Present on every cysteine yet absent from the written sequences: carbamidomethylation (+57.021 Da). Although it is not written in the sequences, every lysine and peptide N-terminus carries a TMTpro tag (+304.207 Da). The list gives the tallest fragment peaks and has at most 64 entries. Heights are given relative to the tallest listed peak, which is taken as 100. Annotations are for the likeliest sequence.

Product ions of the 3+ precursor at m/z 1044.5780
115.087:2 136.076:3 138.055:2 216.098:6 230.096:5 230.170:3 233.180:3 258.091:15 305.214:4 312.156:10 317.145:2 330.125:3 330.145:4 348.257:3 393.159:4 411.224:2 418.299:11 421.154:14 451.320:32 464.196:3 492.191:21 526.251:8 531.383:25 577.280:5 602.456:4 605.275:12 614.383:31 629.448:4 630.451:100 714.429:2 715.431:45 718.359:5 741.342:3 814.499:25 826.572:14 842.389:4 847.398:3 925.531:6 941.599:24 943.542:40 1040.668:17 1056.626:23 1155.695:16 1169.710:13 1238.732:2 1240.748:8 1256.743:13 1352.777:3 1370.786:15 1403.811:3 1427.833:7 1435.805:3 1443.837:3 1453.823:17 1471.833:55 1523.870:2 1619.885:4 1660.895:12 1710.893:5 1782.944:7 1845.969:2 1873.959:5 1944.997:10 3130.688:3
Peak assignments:
mz,ion
451.320,y1 +K
614.383,y2 +Y
715.431,y3 +T
814.499,y4 +V
943.542,y5 +E
1056.626,y6 +I
1169.710,y7 +L
1240.748,y8 +A
1403.811,y9 +Y
1660.895,y11 +PC
418.299,b1 +L
531.383,b2 +L
630.451,b3 +V
826.572,b5 +PV
941.599,b6 +D
1040.668,b7 +V
1155.695,b8 +D
1256.743,b9 +T
1370.786,b10 +N
1471.833,b11 +T
925.531,y5-H2O
1238.732,b9-H2O
1352.777,b10-H2O
1453.823,b11-H2O
1710.893,b13-H2O
1873.959,b14-H2O
1944.997,b15-H2O
602.456,a3
1443.837,a11
216.098,int. TN
230.096,int. PC-CO
258.091,int. PC
312.156,int. PVD
317.145,int. TNT
411.224,int. VPVD
421.154,int. PCY
492.191,int. PCYA
526.251,int. PVDVD
605.275,int. PCYAL
718.359,int. PCYALI
136.076,Y immonium
305.214,intact tag
Best hit: LLVPVDVDTNTPCYALIEVTYK 0.99
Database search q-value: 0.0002
Species: Rattus norvegicus
Residues the ladder does not order: P4-V5, P12-C13

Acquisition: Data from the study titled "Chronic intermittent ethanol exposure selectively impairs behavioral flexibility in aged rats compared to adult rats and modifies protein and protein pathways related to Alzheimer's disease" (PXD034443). The sample under study is from Rattus norvegicus. Enzymatic digestion was performed using trypsin. The mass spectrometer was Q Exactive HF.